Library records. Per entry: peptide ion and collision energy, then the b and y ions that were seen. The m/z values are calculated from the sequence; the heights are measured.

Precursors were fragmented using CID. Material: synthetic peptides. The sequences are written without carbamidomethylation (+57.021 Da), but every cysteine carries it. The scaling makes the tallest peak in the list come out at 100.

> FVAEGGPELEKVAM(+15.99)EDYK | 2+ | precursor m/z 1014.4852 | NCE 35
310.176 (37) = y2+, 318.181 (3) = b3+, 425.203 (13) = y3+, 447.224 (5) = b4+, 504.245 (2) = b5+, 554.246 (10) = y4+, 561.267 (9) = b6+, 579.295 (1) = b11++, 621.308 (2) = y10++, 628.830 (3) = b12++
658.320 (1) = b7+, 701.281 (16) = y5+, 737.866 (6) = b14++, 762.866 (13) = y13++, 772.318 (49) = y6+, 787.362 (11) = b8+, 791.377 (67) = y14++, 802.387 (3) = b15++, 855.898 (34) = y15++, 859.901 (53) = b16++
871.387 (21) = y7+, 891.417 (100) = y16++, 900.446 (17) = b9+, 940.951 (9) = y17++, 941.432 (13) = b17++, 999.482 (34) = y8+, 1029.489 (21) = b10+, 1128.524 (30) = y9+, 1157.584 (14) = b11+, 1241.608 (21) = y10+
1256.652 (48) = b12+, 1327.689 (27) = b13+, 1370.651 (2) = y11+, 1467.704 (34) = y12+, 1474.725 (14) = b14+, 1524.725 (13) = y13+, 1581.746 (29) = y14+, 1603.767 (11) = b15+, 1710.789 (6) = y15+, 1718.794 (94) = b16+
1781.826 (8) = y16+, 1881.858 (5) = b17+

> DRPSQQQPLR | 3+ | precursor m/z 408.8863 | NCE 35
136.571 (1) = b2++, 175.119 (4) = y1+, 185.098 (2) = b3++, 193.132 (8) = y3++, 228.614 (1) = b4++, 257.161 (5) = y4++, 272.135 (15) = b2+, 288.203 (2) = y2+, 292.643 (16) = b5++, 321.190 (20) = y5++
356.672 (63) = b6++, 369.188 (1) = b3+, 385.219 (100) = y6++, 385.256 (100) = y3+, 420.702 (78) = b7++, 428.735 (1) = y7++, 456.220 (5) = b4+, 469.228 (4) = b8++, 477.262 (8) = y8++, 513.314 (44) = y4+
525.770 (3) = b9++, 584.279 (22) = b5+, 641.373 (20) = y5+, 712.337 (4) = b6+, 840.396 (3) = b7+

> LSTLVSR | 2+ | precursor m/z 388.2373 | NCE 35
175.119 (6) = y1+, 201.123 (42) = b2+, 237.655 (2) = y4++, 262.151 (16) = y2+, 288.179 (9) = y5++, 302.171 (6) = b3+, 331.695 (2) = y6++, 361.219 (70) = y3+, 415.255 (20) = b4+, 474.303 (24) = y4+
514.324 (8) = b5+, 575.351 (100) = y5+, 601.356 (5) = b6+, 662.383 (13) = y6+